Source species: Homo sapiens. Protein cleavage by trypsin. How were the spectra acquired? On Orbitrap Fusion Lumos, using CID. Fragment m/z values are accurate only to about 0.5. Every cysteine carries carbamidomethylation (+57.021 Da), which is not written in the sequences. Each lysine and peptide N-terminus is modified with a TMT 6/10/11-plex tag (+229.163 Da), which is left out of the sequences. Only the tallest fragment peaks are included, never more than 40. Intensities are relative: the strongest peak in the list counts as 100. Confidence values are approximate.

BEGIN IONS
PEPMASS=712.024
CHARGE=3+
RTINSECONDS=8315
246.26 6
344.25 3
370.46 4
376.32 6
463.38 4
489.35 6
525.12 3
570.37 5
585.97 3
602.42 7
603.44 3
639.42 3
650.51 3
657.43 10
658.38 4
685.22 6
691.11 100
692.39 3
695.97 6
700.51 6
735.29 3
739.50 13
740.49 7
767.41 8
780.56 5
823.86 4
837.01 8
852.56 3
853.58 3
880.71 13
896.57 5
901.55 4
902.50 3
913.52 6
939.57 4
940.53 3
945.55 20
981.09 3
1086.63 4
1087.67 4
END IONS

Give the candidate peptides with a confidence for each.
  NPESPFM[Oxidation]FSLHLNEAR | high, 99%

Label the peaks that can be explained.
246.26 y2 | 344.25 b1 | 489.35 y4 | 570.37 b3 | 602.42 y5 | 603.44 y5 13C | 639.42 b4-H2O | 657.43 b4 | 658.38 b4 13C | 691.11 y11²⁺ | 739.50 y6 | 740.49 y6 13C | 852.56 y7 | 880.71 b13²⁺ | 901.55 b6 | 939.57 y8 | 1086.63 y9

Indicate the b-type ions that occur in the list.
b1, b3, b4, b6 and b13.

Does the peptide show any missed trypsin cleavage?
There are none.